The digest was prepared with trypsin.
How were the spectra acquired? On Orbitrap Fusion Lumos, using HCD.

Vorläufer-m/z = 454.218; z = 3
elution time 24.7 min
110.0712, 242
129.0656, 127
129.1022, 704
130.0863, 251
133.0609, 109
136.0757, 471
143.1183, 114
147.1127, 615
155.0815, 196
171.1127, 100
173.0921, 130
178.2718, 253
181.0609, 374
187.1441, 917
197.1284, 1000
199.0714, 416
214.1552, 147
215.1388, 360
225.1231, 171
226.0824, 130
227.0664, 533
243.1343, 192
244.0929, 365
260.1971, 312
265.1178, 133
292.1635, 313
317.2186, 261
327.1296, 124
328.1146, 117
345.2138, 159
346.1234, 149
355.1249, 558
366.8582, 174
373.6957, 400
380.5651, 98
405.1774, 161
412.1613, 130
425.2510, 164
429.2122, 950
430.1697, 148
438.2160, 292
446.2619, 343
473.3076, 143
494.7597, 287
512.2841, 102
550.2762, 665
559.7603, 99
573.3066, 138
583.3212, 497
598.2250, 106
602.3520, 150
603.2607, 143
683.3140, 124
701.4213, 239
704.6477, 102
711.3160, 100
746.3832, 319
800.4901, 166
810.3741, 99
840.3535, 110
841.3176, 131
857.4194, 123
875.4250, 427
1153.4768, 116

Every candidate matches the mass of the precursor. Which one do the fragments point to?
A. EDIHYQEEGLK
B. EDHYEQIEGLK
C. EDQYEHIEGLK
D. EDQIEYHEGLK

Option D. Compare the matched b and y ions: 4 for A, 4 for B, 5 for C and 11 for D.

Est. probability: 99%
Peaks accounted for: [(429.2122, "y7-18^2+"), (129.1022, "y1-18"), (550.2762, "y9-17^2+"), (147.1127, "y1"), (355.1249, "b3-18"), (227.0664, "b2-18"), (583.3212, "y5"), (136.0757, "imm Y"), (875.4250, "y7"), (373.6957, "y6^2+"), (244.0929, "DQ internal"), (215.1388, "IE-28 internal"), (446.2619, "y4"), (746.3832, "y6"), (292.1635, "y5^2+"), (260.1971, "y2"), (438.2160, "y7^2+"), (494.7597, "y8^2+"), (317.2186, "y3"), (130.0863, "y1-17"), (110.0712, "imm H"), (243.1343, "IE internal"), (225.1231, "IE-18 internal"), (430.1697, "EYH internal"), (412.1613, "EYH-18 internal"), (857.4194, "y7-18"), (143.1183, "GL-28 internal"), (171.1127, "GL internal")]